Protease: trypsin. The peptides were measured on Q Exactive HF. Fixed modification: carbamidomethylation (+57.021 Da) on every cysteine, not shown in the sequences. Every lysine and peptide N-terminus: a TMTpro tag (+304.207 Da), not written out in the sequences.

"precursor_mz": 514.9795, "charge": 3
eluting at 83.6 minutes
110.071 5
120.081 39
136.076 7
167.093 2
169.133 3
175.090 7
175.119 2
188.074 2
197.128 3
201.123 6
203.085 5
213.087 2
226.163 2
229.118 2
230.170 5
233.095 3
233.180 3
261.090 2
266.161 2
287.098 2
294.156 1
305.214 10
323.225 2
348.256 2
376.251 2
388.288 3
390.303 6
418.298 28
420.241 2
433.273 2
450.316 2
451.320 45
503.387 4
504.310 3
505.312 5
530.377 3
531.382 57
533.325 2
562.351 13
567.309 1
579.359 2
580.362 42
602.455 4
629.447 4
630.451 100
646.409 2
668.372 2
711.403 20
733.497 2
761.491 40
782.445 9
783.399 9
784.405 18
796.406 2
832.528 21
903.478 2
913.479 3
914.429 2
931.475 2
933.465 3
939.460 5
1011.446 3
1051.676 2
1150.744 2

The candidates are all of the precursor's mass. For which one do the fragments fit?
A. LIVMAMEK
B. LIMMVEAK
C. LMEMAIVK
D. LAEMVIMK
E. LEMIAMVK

A
Matched b and y ions by option: 11 for A, 4 for B, 4 for C, 3 for D and 4 for E.

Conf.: 99%
Matched peaks: internal MA-28 = 175.09 | internal MA = 203.09 | y1^2+ = 226.16 | internal ME-28 = 233.10 | internal ME = 261.09 | whole tag = 305.21 | a1 = 390.30 | b1 = 418.30 | y1 = 451.32 | a2 = 503.39 | b2 = 531.38 | y2-18 = 562.35 | y2 = 580.36 | a3 = 602.46 | b3 = 630.45 | y3 = 711.40 | a4 = 733.50 | b4 = 761.49 | y4 = 782.45 | b5 = 832.53 | y5 = 913.48